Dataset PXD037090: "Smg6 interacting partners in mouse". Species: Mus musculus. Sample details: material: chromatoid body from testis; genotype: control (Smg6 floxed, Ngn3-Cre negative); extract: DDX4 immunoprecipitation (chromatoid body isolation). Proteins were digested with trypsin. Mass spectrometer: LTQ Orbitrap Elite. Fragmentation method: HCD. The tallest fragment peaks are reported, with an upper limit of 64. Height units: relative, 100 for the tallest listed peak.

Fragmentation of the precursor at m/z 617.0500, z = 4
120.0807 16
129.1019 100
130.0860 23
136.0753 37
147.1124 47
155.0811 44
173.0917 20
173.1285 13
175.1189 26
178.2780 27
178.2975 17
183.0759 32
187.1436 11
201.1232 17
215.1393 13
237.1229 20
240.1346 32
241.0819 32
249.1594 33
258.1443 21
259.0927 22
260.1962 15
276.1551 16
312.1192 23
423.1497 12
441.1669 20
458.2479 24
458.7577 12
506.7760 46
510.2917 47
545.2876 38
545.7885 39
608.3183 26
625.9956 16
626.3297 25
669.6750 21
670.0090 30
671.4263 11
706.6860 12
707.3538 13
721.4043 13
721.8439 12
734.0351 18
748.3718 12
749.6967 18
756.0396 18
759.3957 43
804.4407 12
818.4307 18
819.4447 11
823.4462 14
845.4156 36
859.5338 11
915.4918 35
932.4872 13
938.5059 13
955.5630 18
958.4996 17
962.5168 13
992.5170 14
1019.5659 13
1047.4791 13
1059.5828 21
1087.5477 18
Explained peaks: 147.1124 -> y1 | 260.1962 -> y2 | 187.1436 -> y3++ | 759.3957 -> y13++ | 823.4462 -> y14++ | 625.9956 -> y16+++ | 669.6750 -> y17+++ | 129.1019 -> y1-H2O | 130.0860 -> y1-NH3 | 183.0759 -> b2-H2O | 312.1192 -> b3-H2O | 173.0917 -> a2 | 626.3297 -> y16+++ isotope | 670.0090 -> y17+++ isotope
Best hit: EAEEMTEKPEMTAEEKQTLLK
Assignment confidence: good
Could also be: none
Modifications: none
Molecular formula: C103H173N25O40S2
Precursor error: -0.2 ppm
Share of listed intensity explained: 29%
Cleavages seen: 7 of 20
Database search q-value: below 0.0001
Protein: Cilia- and flagella-associated protein 36 (Cfap36, Q8C6E0)
Position in protein: 308-328
Observed mass: 2464.171 Da
Residues whose order the peaks leave open: E1-E4, T6-E7, P9-T18